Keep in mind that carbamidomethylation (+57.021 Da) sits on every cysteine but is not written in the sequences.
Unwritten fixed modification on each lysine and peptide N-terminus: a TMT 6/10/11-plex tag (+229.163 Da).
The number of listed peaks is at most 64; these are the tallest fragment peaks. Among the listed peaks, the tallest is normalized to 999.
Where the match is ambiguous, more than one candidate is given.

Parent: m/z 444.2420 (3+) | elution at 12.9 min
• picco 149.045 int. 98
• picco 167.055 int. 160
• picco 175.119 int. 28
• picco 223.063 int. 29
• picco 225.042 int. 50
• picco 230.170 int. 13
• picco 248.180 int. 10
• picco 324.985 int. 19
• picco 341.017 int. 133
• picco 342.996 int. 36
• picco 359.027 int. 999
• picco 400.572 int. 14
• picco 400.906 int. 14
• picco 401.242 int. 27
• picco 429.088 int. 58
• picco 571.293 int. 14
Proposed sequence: M[Oxidation]LQAAPQGGGR [0.60]
Precursor neutral mass: 1329.704 Da
Fragment assignments: y1 (175.12); y6 (571.29); tag ion (230.17)

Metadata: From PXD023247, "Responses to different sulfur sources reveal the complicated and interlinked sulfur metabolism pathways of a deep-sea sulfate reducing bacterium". The sample was taken from Oceanidesulfovibrio marinus. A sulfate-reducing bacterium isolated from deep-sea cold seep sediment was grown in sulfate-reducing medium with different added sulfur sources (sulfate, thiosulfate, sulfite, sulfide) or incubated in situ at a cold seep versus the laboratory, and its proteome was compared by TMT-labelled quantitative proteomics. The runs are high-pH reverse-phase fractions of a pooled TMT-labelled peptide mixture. Sample conditions: run type: fraction series; strain: CS1; material: cells. Digestion: trypsin. These are HCD spectra acquired on Q Exactive Plus.